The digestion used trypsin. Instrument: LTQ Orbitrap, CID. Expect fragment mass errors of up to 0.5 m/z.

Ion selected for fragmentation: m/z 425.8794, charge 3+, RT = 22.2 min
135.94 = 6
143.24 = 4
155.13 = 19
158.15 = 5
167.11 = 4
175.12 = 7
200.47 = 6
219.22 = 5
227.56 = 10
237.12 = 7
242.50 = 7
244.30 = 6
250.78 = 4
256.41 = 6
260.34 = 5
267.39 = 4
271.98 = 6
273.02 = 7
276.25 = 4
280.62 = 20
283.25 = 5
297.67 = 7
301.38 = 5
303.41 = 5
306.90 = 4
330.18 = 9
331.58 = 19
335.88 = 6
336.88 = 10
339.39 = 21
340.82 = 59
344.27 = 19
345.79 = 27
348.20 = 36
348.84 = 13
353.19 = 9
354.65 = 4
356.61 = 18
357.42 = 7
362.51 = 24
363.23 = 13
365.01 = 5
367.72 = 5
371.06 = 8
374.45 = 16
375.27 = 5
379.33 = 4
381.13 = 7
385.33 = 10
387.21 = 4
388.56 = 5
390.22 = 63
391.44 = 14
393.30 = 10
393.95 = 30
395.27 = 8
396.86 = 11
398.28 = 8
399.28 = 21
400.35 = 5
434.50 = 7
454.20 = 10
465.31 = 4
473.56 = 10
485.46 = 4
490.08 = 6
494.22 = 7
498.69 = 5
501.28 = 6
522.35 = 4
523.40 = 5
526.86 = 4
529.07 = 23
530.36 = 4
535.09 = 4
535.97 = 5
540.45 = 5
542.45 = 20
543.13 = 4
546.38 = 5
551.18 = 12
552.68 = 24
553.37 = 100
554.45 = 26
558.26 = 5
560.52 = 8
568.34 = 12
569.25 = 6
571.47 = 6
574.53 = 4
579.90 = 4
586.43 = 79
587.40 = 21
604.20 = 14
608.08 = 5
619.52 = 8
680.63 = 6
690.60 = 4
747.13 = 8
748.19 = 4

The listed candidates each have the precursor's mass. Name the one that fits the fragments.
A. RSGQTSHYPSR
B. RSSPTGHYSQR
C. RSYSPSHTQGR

It is B, RSSPTGHYSQR. Matched b and y fragment ions: 8 for A, 16 for B and 8 for C.

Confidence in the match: 99%
Peak assignments: y1 175.12, b2 244.30, y5²⁺ 345.79, b7²⁺ 362.51, y6²⁺ 374.45, y3 390.22, y8²⁺ 473.56, b10-H2O²⁺ 542.45, y4 553.37, y4 iso1 554.45, y10²⁺ 560.52, b6 586.43, b6 iso1 587.40